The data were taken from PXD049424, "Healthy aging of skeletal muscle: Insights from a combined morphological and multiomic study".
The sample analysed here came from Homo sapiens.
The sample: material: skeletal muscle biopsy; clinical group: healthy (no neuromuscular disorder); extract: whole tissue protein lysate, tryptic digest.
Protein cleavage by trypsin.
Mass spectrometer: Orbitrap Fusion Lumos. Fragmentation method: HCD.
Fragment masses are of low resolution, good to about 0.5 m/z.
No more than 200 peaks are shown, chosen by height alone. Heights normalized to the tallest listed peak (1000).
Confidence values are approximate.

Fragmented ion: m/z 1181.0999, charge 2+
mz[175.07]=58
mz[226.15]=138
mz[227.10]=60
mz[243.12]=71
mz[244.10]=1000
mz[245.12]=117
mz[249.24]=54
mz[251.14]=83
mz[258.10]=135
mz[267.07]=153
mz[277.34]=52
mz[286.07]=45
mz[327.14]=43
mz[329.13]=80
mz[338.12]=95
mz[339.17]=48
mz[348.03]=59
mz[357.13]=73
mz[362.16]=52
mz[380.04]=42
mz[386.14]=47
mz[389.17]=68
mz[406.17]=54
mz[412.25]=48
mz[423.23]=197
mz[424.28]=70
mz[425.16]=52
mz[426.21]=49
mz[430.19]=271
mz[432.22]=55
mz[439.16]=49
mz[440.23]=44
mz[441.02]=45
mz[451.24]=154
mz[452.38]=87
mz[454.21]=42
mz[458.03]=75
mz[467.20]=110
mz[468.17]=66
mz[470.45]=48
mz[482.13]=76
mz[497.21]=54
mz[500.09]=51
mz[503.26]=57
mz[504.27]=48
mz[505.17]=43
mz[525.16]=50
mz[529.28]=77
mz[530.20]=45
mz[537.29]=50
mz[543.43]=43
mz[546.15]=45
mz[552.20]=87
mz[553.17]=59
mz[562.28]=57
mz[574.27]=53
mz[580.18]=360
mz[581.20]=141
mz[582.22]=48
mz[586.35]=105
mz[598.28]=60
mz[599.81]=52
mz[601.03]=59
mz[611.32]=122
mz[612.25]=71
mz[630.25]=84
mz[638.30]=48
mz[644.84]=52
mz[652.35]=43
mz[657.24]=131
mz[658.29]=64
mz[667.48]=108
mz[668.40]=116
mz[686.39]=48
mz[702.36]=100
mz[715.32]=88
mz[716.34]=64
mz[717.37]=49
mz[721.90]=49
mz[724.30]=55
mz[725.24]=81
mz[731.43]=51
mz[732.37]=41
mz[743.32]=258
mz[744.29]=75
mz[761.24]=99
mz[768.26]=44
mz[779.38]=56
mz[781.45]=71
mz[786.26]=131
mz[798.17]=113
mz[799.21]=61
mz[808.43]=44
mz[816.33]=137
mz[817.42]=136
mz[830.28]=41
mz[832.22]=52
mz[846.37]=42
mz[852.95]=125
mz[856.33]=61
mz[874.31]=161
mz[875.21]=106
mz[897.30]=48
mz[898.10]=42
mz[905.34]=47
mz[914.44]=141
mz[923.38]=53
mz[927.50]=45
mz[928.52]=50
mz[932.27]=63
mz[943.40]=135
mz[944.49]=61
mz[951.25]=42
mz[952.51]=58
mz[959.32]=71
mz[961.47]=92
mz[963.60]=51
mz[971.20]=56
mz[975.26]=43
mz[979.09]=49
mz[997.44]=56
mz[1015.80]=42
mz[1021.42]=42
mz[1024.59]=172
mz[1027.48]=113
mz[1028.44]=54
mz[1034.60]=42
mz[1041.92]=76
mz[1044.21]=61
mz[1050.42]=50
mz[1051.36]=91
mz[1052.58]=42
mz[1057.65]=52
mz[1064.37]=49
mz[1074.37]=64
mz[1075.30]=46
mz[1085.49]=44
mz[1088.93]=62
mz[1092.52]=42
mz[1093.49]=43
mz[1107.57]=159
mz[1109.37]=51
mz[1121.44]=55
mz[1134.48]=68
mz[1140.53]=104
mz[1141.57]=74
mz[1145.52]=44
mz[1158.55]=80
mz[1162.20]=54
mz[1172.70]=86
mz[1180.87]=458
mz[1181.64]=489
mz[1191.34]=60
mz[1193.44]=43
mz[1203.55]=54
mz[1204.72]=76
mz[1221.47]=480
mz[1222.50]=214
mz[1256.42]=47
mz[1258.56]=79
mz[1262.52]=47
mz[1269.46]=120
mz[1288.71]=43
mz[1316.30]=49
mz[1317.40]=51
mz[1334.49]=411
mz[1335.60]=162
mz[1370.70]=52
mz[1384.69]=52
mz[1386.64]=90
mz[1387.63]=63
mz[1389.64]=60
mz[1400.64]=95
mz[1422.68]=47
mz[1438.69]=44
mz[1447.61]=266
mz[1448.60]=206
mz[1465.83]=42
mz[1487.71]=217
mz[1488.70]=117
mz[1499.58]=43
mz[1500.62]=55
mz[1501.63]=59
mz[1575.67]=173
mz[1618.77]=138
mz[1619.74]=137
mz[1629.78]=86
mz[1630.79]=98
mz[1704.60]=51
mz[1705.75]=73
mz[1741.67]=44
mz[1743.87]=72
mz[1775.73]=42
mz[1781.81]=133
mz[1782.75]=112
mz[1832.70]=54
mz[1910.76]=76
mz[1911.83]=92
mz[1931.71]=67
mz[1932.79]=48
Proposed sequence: LSLHEYMSMELLQEAGVSVPK - confident, 99%
Formula: C104H169N25O33S2
Calculated mass: 2360.1756 Da
Precursor mass error: +4.1 ppm
Bonds covered: 16 of 20
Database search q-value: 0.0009
Source protein: Succinate--CoA ligase [ADP-forming] subunit beta, mitochondrial (SUCLA2, Q9P2R7)
Location: 53-73
Protein's organism: Homo sapiens
Observed mass: 2360.185 Da
Residues the ladder does not order: L1-L3, S18-V19, P20-K21
Fragment annotation:
y(2): 244.10
b(10): 1221.47
b(11): 1334.49
b(5): 580.18
y(4): 430.19
b(12): 1447.61
b(6): 743.32
y(14): 1487.71
b(10) iso1: 1222.50
b(12) iso1: 1448.60
a(4): 423.23
b(13): 1575.67
y(18)++: 1024.59
b(11) iso1: 1335.60
b(7): 874.31
b(4): 451.24
y(9): 914.44
b(5) iso1: 581.20
y(2)-H2O: 226.15
y(15): 1618.77
y(15) iso1: 1619.74
b(8)-H2O: 943.40
y(16): 1781.81
y(7): 657.24
y(8): 786.26
b(14)++: 852.95
b(10)++: 611.32
y(14) iso1: 1488.70
y(10): 1027.48
y(16) iso1: 1782.75
b(7) iso1: 875.21
y(6): 586.35
y(11): 1140.53
y(13): 1400.64
b(8): 961.47
y(17) iso1: 1911.83
a(6): 715.32
a(5): 552.20
b(6)-H2O: 725.24
y(5): 529.28
y(17): 1910.76
y(11) iso1: 1141.57
y(7) iso1: 658.29
b(9)-H2O: 1074.37
b(8)-H2O iso1: 944.49
b(7)-H2O: 856.33
b(5)-H2O: 562.28
b(16): 1832.70
y(10) iso1: 1028.44
a(9): 1064.37
b(9)-H2O iso1: 1075.30
a(3): 286.07
b(15): 1775.73
a(7): 846.37
b(9): 1092.52